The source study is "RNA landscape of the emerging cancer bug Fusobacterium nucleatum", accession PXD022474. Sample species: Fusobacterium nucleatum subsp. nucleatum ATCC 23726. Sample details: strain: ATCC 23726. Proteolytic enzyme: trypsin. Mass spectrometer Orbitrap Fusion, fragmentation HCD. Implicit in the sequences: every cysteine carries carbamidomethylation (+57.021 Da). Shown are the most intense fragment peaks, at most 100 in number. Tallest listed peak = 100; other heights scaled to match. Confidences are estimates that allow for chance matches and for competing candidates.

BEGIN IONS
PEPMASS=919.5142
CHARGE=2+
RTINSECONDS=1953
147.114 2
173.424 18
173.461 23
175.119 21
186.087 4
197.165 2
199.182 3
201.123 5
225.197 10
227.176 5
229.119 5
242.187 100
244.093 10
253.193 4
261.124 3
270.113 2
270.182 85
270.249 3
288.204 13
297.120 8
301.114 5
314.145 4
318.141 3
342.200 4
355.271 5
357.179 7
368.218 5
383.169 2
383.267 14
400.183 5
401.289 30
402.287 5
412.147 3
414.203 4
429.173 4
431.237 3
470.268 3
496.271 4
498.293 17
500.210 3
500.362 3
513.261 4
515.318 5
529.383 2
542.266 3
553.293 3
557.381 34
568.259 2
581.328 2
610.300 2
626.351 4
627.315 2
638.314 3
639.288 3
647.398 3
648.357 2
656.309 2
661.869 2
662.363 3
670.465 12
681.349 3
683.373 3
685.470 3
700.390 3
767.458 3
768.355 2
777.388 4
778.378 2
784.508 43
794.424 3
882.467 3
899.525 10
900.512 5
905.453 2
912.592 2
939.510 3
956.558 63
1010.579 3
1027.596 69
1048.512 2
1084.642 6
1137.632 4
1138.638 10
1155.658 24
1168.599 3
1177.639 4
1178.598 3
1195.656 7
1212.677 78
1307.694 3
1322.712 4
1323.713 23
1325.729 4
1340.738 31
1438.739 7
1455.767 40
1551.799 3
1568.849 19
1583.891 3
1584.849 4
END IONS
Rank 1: K(+27.99)LLDQGQAGDNIGVLLR
Posterior probability: 90%
Modifications: formylation on K1
Molecular formula: C79H136N24O26
From protein: Elongation factor Tu (tuf, Q8R603)
Order not shown by the fragments: K1-L2
Peak assignments: y1 175.119, y2 288.204, y3 401.289, y4 500.362, y5 557.381, y6 670.465, y7 784.508, y8 899.525, y9 956.558, y10 1027.596, y11 1155.658, y12 1212.677, y13 1340.738, y14 1455.767, y15 1568.849, b2 270.182, b3 383.267, b4 498.293, b5 626.351, b6 683.373, b8 882.467, y9-17^2 470.268, y10-17 1010.579, y11-18 1137.632, y11-17 1138.638, y12-17 1195.656, y13-18 1322.712, y13-17 1323.713, y13-18^2 661.869, y13-17^2 662.363, y14-17 1438.739, a2 242.187, a3 355.271, int QG 186.087, int LL-28 199.182, int LD-28 201.123, int LL 227.176, int LD 229.119, int DQ 244.093, int DQG 301.114, int QGQ 314.145, int LDQ 357.179, int GDNI 400.183, int LDQG 414.203, int DQGQ 429.173